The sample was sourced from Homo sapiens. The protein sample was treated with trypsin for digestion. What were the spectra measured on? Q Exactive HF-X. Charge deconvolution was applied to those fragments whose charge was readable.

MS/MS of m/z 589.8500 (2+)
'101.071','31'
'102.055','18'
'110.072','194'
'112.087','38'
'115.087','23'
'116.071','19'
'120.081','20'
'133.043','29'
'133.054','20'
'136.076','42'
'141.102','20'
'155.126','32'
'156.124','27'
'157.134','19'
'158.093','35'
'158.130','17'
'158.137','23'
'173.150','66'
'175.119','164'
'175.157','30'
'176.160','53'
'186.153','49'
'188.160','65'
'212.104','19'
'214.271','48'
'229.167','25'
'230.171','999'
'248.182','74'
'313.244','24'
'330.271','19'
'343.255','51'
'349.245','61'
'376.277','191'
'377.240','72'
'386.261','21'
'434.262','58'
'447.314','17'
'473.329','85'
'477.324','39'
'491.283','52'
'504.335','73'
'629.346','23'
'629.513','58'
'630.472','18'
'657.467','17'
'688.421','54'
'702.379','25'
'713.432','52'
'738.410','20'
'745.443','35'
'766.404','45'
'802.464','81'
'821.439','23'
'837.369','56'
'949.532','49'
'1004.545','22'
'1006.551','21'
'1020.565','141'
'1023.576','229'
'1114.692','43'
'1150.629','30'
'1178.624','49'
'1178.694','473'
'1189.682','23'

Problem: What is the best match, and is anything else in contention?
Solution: [+229.1629]-FGGPNTK[+229.1629]
Posterior probability: 95%

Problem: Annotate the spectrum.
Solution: 230.171 = whole tag, 1178.694 = precursor, 376.277 = y1, 802.464 = y6, 377.240 = b1, 349.245 = a1, 434.262 = b2, 688.421 = y4, 491.283 = b3, 477.324 = y2, 745.443 = y5, 702.379 = b5, 120.081 = imm F

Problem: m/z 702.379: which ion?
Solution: The signal at m/z 702.379 is annotated b5: the first 5 residues (FGGPN), charge 1+.

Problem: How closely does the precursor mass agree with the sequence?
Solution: theoretical_mz=589.8503; error=-0.6 ppm.

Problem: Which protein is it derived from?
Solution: Histone-lysine N-methyltransferase 2B (KMT2B, Q9UMN6), residues 990 to 996.

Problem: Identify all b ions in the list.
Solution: b1, b2, b3 and b5.